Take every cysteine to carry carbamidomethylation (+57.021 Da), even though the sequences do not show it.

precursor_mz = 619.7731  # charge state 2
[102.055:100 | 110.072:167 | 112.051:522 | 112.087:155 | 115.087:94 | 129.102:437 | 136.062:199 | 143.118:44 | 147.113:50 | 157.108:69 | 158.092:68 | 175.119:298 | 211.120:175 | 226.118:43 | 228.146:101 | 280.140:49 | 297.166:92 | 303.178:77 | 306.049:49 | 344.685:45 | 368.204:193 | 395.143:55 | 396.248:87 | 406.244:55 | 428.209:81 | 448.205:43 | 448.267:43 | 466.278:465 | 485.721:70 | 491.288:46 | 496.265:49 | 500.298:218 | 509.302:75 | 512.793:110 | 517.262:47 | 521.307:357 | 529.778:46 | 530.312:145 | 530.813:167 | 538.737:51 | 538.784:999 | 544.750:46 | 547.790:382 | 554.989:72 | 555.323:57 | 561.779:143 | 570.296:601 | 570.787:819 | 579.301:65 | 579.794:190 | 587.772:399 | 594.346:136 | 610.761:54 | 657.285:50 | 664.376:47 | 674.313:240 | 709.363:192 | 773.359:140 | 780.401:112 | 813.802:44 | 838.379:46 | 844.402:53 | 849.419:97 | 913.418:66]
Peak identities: immonium E (102.055); immonium R-NH3 (112.087); y1-H2O (157.108); y1-NH3 (158.092); y1 (175.119); b2-NH3 (211.120); b2 (228.146); b3-H3PO4 (297.166); y3 (303.178); b4-H3PO4 (368.204); b3 (395.143); b9-H3PO4²⁺ (448.205); parent-H3PO4²⁺ (570.787); parent-CH4SO²⁺ (587.772); parent-H2O²⁺ (610.761); y7-CH4SO (709.363); y7 (773.359); y8-CH4SO (780.401); y8 (844.402); y9-H3PO4 (913.418)
Peptide call: ARS[Phospho]APPM[Oxidation]EGAR - 0.99
Mods: phosphorylation on S3 and oxidation on M7; Elemental formula: C46H80N17O19PS; Monoisotopic mass: 1237.5275 Da; Error: +3.4 ppm; Explained intensity: 32%; Cleavages seen: 5 of 10; Species: Homo sapiens

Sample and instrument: The sample material stems from Homo sapiens. Sample details: material: cultured cells (cell line). The measurements were made on Q Exactive HF.